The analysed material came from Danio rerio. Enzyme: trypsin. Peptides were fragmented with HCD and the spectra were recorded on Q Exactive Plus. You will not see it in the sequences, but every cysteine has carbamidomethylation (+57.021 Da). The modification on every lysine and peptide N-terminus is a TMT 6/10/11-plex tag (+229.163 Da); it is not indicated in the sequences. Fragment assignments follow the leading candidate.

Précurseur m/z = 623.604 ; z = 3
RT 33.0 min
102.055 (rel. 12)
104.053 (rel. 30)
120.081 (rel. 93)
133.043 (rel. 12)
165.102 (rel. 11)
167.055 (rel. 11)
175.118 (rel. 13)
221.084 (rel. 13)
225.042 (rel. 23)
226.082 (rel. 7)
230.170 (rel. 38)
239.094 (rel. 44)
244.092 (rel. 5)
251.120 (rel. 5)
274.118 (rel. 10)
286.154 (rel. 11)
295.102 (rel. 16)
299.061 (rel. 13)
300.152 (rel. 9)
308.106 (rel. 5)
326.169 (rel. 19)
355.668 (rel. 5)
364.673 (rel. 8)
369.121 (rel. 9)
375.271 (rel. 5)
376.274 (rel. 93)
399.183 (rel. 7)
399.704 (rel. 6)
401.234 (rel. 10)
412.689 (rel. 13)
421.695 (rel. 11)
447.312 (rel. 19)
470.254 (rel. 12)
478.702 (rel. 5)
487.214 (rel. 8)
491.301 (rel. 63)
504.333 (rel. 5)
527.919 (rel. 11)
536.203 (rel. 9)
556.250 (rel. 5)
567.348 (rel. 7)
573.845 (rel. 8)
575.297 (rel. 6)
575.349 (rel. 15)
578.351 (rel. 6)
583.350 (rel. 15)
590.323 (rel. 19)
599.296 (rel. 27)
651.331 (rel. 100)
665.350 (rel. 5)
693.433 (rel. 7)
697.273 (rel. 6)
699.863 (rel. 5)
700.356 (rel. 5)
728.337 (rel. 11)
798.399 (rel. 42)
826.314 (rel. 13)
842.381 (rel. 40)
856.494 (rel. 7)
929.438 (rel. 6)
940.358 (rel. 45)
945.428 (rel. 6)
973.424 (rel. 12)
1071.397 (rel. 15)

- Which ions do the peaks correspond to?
  y1 +K 376.274
y2 +D 491.301
y3 +C 651.331
y3++ 326.169
y4 +F 798.399
y4++ 399.704
y5 +M 929.438
b2 +GN 401.234
b4 +S(ph)E 697.273
b5 +E 826.314
b6 +N 940.358
b7 +M 1071.397
b3-H3PO4 470.254
b4-H3PO4 599.296
b5-H3PO4 728.337
b6-H3PO4 842.381
b7-H3PO4 973.424
internal EN-H2O 226.082
internal EN 244.092
internal FC 308.106
imm E 102.055
imm M 104.053
imm F 120.081
imm C(cam) 133.043
whole tag 230.170

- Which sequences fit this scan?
  GNS(ph)EENMFCDK
Probability: 0.99

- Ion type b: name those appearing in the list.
  b2, b4, b5, b6 and b7.

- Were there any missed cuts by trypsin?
  No missed cleavages.